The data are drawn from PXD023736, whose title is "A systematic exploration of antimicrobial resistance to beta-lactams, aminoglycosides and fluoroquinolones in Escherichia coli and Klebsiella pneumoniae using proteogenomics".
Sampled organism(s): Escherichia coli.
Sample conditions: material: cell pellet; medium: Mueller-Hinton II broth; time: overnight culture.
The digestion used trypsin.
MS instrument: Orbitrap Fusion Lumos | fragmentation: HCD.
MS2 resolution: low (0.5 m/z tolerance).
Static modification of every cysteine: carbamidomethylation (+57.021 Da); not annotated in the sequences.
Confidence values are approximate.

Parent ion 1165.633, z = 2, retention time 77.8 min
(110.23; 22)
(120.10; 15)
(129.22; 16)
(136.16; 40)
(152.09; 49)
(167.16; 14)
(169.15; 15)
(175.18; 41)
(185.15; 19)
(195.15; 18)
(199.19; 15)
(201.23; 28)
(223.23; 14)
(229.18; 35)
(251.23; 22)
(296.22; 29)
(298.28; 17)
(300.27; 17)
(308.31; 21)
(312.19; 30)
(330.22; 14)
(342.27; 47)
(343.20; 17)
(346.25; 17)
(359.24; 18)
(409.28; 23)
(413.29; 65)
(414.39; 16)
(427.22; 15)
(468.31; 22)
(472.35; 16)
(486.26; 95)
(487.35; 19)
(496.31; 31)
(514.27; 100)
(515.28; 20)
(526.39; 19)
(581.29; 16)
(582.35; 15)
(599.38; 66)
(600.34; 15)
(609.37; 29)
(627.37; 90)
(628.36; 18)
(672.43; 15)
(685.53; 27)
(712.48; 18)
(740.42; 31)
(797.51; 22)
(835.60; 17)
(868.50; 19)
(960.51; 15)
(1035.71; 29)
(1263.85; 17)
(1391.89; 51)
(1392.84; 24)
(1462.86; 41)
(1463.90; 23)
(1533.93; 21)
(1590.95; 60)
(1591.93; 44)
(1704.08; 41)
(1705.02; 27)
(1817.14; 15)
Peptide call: SMTGHLLGAAGAVESIYSILALR - 0.99
Mods: none; Molecular formula: C103H172N28O31S; Bond coverage: 12 of 22; Observed mass: 2329.251 Da; Residues whose order the peaks leave open: S1-H5, G11-A12, V13-E14, S15-I16, S18-I19, L20-L22
Fragment assignments:
| m/z | ion |
|---|---|
| 110.23 | imm(H) |
| 136.16 | imm(Y) |
| 175.18 | y1 |
| 201.23 | b2-H2O |
| 342.27 | y3-NH3 |
| 359.24 | b4-H2O or y3 |
| 472.35 | y4 |
| 486.26 | a5 |
| 496.31 | b5-H2O |
| 514.27 | b5 |
| 515.28 | b5 isotope |
| 599.38 | a6 |
| 609.37 | b6-H2O |
| 627.37 | b6 |
| 628.36 | b6 isotope |
| 672.43 | y6 |
| 712.48 | a7 |
| 740.42 | b7 |
| 797.51 | b8 |
| 835.60 | y7 |
| 868.50 | b9 |
| 1035.71 | y9 |
| 1263.85 | y11 |
| 1391.89 | y13 |
| 1392.84 | y13 isotope |
| 1462.86 | y14 |
| 1463.90 | y14 isotope |
| 1533.93 | y15 |
| 1590.95 | y16 |
| 1591.93 | y16 isotope |
| 1704.08 | y17 |
| 1705.02 | y17 isotope |
| 1817.14 | y18 |